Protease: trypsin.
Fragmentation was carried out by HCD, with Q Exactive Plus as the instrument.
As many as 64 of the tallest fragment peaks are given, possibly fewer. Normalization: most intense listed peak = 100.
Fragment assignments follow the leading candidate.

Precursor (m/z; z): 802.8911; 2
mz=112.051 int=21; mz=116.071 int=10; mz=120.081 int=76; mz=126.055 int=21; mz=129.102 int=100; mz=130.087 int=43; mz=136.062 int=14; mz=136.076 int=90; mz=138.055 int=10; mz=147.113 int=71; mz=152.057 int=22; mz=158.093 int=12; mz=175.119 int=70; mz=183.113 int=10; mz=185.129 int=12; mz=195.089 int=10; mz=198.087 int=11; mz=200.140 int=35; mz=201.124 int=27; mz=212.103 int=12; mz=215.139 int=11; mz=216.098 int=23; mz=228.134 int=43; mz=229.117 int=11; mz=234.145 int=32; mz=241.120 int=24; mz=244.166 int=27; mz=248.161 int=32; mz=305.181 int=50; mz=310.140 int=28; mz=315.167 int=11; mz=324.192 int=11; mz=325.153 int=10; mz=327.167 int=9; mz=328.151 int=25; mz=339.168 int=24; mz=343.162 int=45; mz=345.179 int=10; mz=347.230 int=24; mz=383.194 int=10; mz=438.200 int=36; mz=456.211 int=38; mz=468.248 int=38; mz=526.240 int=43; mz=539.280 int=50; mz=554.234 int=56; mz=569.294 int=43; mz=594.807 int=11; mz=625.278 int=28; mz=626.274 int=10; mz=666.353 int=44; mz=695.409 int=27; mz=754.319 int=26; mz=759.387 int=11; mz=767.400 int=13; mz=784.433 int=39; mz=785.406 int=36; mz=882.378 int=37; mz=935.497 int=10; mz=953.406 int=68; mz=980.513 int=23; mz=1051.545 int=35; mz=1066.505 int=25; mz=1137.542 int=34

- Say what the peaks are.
  147.113 (y1 +K); 248.161 (y2 +T); 305.181 (y3 +G); 468.248 (y4 +Y); 539.280 (y5 +A); 980.513 (y9); 1051.545 (y10 +A); 594.807 (y11(2+) +H); 554.234 (b5); 625.278 (b6 +A); 754.319 (b7 +E); 882.378 (b8 +Q); 953.406 (b9 +A); 1066.505 (b10 +I); 1137.542 (b11 +A); 129.102 (y1-H2O); 130.087 (y1-NH3); 526.240 (a5); 185.129 (int(AI)); 120.081 (imm. F); 136.076 (imm. Y)

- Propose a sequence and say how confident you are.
  #1 [Gln->pyro-Glu]-QGTFHAEQAIAYGTK (high)

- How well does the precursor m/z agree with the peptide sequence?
  Taking 802.8888 as the calculated m/z, the error equals +2.8 ppm.

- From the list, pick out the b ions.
  b5, b6, b7, b8, b9, b10 and b11.

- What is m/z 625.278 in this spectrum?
  For m/z 625.278, the assignment is b6: the first 6 residues (QGTFHA), charge 1+.